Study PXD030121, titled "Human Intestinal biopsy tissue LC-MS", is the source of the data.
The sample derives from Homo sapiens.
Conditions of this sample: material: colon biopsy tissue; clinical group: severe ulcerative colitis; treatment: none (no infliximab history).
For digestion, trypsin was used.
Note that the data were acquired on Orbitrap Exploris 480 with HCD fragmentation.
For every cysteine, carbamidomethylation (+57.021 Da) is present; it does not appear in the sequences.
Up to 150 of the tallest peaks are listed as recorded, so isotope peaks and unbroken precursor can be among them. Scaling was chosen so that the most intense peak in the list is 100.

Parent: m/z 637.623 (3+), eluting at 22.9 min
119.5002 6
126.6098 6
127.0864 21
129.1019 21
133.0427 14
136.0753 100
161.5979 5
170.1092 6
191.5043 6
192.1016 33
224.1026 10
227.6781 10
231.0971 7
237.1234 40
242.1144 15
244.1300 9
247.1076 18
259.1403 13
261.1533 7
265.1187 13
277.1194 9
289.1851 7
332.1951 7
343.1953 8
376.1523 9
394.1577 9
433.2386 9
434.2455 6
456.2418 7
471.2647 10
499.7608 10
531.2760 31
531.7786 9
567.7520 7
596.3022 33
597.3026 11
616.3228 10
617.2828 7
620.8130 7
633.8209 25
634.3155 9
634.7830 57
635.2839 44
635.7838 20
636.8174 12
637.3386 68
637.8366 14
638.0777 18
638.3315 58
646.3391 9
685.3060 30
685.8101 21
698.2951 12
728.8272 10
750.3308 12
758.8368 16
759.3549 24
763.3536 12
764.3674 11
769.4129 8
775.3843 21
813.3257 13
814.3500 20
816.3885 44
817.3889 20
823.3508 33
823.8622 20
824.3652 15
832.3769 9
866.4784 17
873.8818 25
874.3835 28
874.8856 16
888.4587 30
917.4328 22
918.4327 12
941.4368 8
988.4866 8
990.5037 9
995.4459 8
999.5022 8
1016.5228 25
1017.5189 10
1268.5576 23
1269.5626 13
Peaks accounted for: 129.1019 is y1-H2O | 133.0427 is imm(C(cam)) | 136.0753 is imm(Y) | 244.1300 is b2 | 261.1533 is y3 | 332.1951 is y4 | 343.1953 is b3 | 433.2386 is y5 | 471.2647 is b4 | 567.7520 is b10-H2O^2+ | 596.3022 is y6 | 597.3026 is y6 isotope | 617.2828 is b5-NH3 | 759.3549 is y7 | 763.3536 is b6 | 816.3885 is y8 | 817.3889 is y8 isotope | 873.8818 is b16-H2O^2+ | 874.3835 is b16-H2O^2+ isotope | 874.8856 is b16-H2O^2+ 2nd isotope | 917.4328 is y9 | 918.4327 is y9 isotope | 988.4866 is y10
Possible peptides: {"DKVQYECATGYYTAGGK": 0.99}
Molecular formula: C83H123N21O29S; Calculated monoisotopic mass: 1909.8516 Da; From protein: Coagulation factor XIII B chain (F13B, P05160); Residues: 174-190; Protein's organism: Homo sapiens; Order taken from the database: D1-K2, Y5-E6, G15-K17